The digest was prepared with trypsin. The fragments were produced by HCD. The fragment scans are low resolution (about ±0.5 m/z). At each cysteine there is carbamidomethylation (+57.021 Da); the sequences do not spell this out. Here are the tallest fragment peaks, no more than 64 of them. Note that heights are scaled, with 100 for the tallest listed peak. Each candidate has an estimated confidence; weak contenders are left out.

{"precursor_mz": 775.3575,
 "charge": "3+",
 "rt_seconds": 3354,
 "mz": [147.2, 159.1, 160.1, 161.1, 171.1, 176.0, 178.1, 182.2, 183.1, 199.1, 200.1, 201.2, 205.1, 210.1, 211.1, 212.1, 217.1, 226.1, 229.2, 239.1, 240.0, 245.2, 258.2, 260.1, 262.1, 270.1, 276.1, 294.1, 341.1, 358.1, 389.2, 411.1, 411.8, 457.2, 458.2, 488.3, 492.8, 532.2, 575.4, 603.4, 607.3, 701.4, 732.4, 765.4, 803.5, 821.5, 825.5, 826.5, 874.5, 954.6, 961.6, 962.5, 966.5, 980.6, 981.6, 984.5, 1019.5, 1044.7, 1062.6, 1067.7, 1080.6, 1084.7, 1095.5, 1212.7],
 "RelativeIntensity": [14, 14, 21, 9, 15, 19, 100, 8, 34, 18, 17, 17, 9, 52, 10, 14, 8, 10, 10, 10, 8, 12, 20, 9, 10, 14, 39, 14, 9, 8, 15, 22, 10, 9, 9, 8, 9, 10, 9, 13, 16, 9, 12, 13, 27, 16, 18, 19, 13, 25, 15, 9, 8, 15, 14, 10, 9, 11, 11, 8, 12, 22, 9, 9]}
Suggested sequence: ASEPQDEHVDYVESYSVIEK
Assignment confidence: fairly confident
Alternative assignments: none found
Error: +0.6 ppm | Backbone bonds with an ion: 8 of 19 | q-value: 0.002 | Neutral mass: 2323.051 Da | Termini: one end was not made by the enzyme
Peak assignments:
y(1)	147.2
b(2)	159.1
y(2)-H2O	258.2
a(3)	260.1
b(3)-H2O	270.1
y(2)	276.1
y(3)	389.2
y(4)	488.3
y(5)	575.4
y(7)	825.5
y(8)	954.6